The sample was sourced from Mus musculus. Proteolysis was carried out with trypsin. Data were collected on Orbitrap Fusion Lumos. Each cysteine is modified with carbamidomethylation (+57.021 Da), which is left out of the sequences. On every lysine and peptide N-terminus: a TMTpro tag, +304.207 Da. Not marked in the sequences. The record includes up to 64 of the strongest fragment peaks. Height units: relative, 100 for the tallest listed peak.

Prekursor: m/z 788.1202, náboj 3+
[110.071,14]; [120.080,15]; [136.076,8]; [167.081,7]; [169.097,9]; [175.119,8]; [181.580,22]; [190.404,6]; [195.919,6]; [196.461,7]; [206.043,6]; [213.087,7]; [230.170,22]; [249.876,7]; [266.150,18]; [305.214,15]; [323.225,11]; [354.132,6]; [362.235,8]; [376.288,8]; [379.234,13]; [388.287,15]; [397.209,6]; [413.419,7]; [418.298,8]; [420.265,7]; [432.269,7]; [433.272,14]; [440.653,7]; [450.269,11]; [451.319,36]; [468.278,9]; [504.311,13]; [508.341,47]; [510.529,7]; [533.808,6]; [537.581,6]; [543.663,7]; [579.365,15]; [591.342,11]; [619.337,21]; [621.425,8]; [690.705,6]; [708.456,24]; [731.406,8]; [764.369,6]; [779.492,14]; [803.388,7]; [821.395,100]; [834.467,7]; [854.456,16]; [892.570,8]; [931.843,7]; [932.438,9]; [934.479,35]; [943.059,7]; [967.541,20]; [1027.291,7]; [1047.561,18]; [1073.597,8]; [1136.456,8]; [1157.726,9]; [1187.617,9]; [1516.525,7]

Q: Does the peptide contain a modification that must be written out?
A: No modifications to list.

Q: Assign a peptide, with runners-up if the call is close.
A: GAADSDLLASPPAIASLGK, probability 99%

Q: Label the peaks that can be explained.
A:
m/z 169.097: internal PA
m/z 266.150: internal PPA
m/z 305.214: whole tag
m/z 362.235: b(1)
m/z 379.234: internal PPAI
m/z 433.272: b(2)
m/z 450.269: internal PPAIA
m/z 451.319: y(1)
m/z 504.311: b(3)
m/z 508.341: y(2)
m/z 579.365: y(9)++
m/z 591.342: a(4)
m/z 619.337: b(4)
m/z 621.425: y(3)
m/z 708.456: y(4)
m/z 779.492: y(5)
m/z 803.388: b(6)-H2O
m/z 821.395: b(6)
m/z 892.570: y(6)
m/z 934.479: b(7)
m/z 1047.561: b(8)
m/z 1157.726: y(9)
m/z 1187.617: b(10)-H2O

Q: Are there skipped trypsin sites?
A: The peptide contains none.

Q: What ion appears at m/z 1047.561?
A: The peak at m/z 1047.561 is the ion b(8), which here means the first 8 residues (GAADSDLL), charge 1+.

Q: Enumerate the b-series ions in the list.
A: b1, b2, b3, b4, b6, b7 and b8.